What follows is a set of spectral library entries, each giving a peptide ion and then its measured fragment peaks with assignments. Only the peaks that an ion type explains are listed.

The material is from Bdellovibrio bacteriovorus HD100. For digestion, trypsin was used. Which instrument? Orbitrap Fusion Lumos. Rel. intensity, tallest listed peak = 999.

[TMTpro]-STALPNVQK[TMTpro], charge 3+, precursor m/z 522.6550
- 212.103 | 422 internal PN
- 281.679 | 48 y2-NH3 2+
- 305.214 | 118 tag ion
- 311.171 | 162 internal PNV
- 392.246 | 76 b1
- 436.762 | 40 y5-NH3 2+
- 445.275 | 74 y5 2+
- 451.319 | 657 y1
- 465.298 | 37 a2
- 475.283 | 41 b2-H2O
- 493.293 | 209 b2
- 536.334 | 128 a3
- 546.320 | 103 b3-H2O
- 561.365 | 82 y2-H2O
- 562.353 | 200 y2-NH3
- 564.330 | 999 b3
- 579.377 | 447 y2
- 649.420 | 158 a4
- 659.404 | 25 b4-H2O
- 677.413 | 923 b4
- 678.448 | 149 y3
- 774.459 | 20 b5
- 775.462 | 42 y4-NH3
- 792.489 | 86 y4
- 872.512 | 26 y5-NH3
- 888.506 | 143 b6
Confidence in the match: 99%

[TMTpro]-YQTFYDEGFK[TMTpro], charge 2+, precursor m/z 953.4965
- 305.215 | 567 tag ion
- 440.282 | 416 a1
- 451.319 | 729 y1
- 468.276 | 999 b1
- 596.336 | 542 b2
- 598.387 | 206 y2
- 655.409 | 591 y3
- 669.385 | 103 a3
- 697.381 | 442 b3
- 766.441 | 282 y4-H2O
- 784.450 | 664 y4
- 816.462 | 200 a4
- 826.436 | 119 b4-H2O
- 844.453 | 497 b4
- 899.473 | 454 y5
- 944.989 | 133 parent-NH3 2+
- 979.521 | 167 a5
- 1007.516 | 259 b5
- 1062.544 | 458 y6
- 1122.538 | 908 b6
- 1209.614 | 260 y7
- 1251.578 | 333 b7
- 1308.608 | 311 b8
- 1310.648 | 226 y8
- 1438.723 | 223 y9
- 1455.680 | 247 b9
Confidence in the match: 99%

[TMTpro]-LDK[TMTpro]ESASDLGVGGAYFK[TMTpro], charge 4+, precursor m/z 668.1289
- 120.080 | 88 Imm-F
- 136.075 | 280 Imm-Y
- 214.119 | 17 internal GVG
- 283.143 | 82 internal YF-CO
- 299.697 | 51 y2 2+
- 305.213 | 36 tag ion
- 311.139 | 17 internal YF
- 381.228 | 30 y3 2+
- 418.298 | 51 b1
- 451.318 | 703 y1
- 483.316 | 86 b3 2+
- 533.322 | 73 b2
- 547.837 | 177 b4 2+
- 582.348 | 85 b5-H2O 2+
- 591.353 | 96 b5 2+
- 598.386 | 751 y2
- 617.867 | 45 b6-H2O 2+
- 626.872 | 133 b6 2+
- 661.384 | 41 b7-H2O 2+
- 670.387 | 70 b7 2+
- 718.895 | 56 b8-H2O 2+
- 727.900 | 897 b8 2+
- 761.449 | 262 y3
- 784.442 | 271 b9 2+
- 803.948 | 91 b10-H2O 2+
- 812.953 | 999 b10 2+
- 862.486 | 122 b11 2+
- 890.998 | 76 b12 2+
- 919.508 | 178 b13 2+
- 946.528 | 92 y6
- 955.028 | 88 b14 2+
Confidence in the match: 99%

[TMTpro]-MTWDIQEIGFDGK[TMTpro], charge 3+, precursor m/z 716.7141
- 451.317 | 142 y1
- 508.339 | 313 y2
- 537.299 | 115 b2
- 623.364 | 269 y3
- 723.381 | 140 b3
- 770.434 | 126 y4
- 827.456 | 388 y5
- 838.405 | 999 b4
- 951.489 | 285 b5
Confidence in the match: 99%